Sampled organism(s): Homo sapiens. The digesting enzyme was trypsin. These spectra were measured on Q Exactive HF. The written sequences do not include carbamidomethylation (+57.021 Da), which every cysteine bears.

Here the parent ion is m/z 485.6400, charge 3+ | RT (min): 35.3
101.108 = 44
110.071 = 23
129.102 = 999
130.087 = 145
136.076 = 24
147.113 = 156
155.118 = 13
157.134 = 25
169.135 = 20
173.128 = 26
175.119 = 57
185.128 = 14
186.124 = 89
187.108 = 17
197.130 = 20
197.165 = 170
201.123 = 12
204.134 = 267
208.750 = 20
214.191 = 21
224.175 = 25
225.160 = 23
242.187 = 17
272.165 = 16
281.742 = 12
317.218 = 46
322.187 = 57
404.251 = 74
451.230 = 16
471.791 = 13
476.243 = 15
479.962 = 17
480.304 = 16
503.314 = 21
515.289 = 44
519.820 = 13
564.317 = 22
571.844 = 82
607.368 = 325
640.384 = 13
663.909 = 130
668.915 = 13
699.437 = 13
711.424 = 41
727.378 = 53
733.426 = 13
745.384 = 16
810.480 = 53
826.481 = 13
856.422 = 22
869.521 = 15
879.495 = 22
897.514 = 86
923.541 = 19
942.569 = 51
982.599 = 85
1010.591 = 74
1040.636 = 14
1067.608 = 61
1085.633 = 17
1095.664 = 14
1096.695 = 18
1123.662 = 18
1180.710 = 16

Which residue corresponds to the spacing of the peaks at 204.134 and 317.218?
The difference is 113.084, which corresponds to leucine or isoleucine (L/I), residue mass 113.084.

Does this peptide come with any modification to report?
None to report.

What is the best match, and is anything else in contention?
KIASLSRPVVSLGK [99%]

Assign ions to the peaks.
a1 (101.108), y1-H2O (129.102), y1-NH3 (130.087), y1 (147.113), y2-H2O (186.124), y2-NH3 (187.108), y2 (204.134), a2 (214.191), b2-H2O (224.175), b2-NH3 (225.160), b2 (242.187), y3 (317.218), y4 (404.251), y9^2 (471.791), parent-NH3^3 (479.962), y5 (503.314), y10-NH3^2 (519.820), y11^2 (571.844), y12^2 (607.368), y13^2 (663.909), y7 (699.437), y9 (942.569)